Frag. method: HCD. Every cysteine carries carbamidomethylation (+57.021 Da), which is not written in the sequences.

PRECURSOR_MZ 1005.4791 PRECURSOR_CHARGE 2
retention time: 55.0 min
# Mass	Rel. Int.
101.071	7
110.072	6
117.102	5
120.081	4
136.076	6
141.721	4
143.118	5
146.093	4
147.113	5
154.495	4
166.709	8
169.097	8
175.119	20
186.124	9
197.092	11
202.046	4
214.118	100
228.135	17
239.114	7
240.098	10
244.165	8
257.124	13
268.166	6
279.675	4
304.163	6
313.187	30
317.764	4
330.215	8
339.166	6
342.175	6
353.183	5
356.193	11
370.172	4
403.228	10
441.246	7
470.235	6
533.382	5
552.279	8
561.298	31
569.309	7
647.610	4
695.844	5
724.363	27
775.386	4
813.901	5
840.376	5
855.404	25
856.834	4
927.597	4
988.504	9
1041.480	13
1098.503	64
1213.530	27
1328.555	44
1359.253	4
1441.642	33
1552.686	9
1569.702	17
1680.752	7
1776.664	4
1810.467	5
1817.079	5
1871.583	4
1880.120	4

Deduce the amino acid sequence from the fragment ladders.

The 2+ precursor at m/z 1005.4791 corresponds to a neutral mass of 2008.944 Da.

y series from the C-terminal end, starting value H2O + H+ (19.018):
y1 175.119: +156.101 = R
y2 304.163: +129.044 = E
y3 403.228: +99.065 = V
y5 561.298: +158.070 = tentatively A + S, or G + T, order unknown
y6 724.363: +163.065 = Y
y7 855.404: +131.041 = M
y8 1041.480: +186.076 = W
y9 1098.503: +57.023 = G
y10 1213.530: +115.027 = D
y11 1328.555: +115.025 = D
y12 1441.642: +113.087 = L/I
y13 1569.702: +128.060 = Q
From the final y ion to the full peptide (MH+): 440.25 = an unassigned stretch

Series: b; read from: N-terminus; start: a proton (1.007):
b2 214.118: +213.111 = tentatively G + R, or N + V, order unknown
b3 313.187: +99.069 = V
b4 441.246: +128.059 = Q
b5 569.309: +128.063 = Q

Sequence with mass gaps: <213.111>VQQLDDGWMY<158.070>VER. L stands for leucine or isoleucine, which have the same mass.

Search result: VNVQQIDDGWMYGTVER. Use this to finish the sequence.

- VN: calculated 213.111, observed 213.111
- GT: calculated 158.069, observed 158.070
Its calculated mass is 2008.931 Da, and the precursor gives 2008.944.

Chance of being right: 0.99
Fragment matches: 101.071 imm. Q | 136.076 imm. Y | 175.119 y1 | 186.124 a2 | 197.092 b2-NH3 | 214.118 b2 | 228.135 internal-VQ | 257.124 internal-QQ | 304.163 y2 | 313.187 b3 | 342.175 internal-NVQ | 356.193 internal-VQQ | 403.228 y3 | 441.246 b4 | 470.235 internal-NVQQ | 552.279 b5-NH3 | 561.298 y5 | 569.309 b5 | 724.363 y6 | 840.376 y14-H2O++ | 855.404 y7 | 1041.480 y8 | 1098.503 y9 | 1213.530 y10 | 1328.555 y11 | 1441.642 y12 | 1552.686 y13-NH3 | 1569.702 y13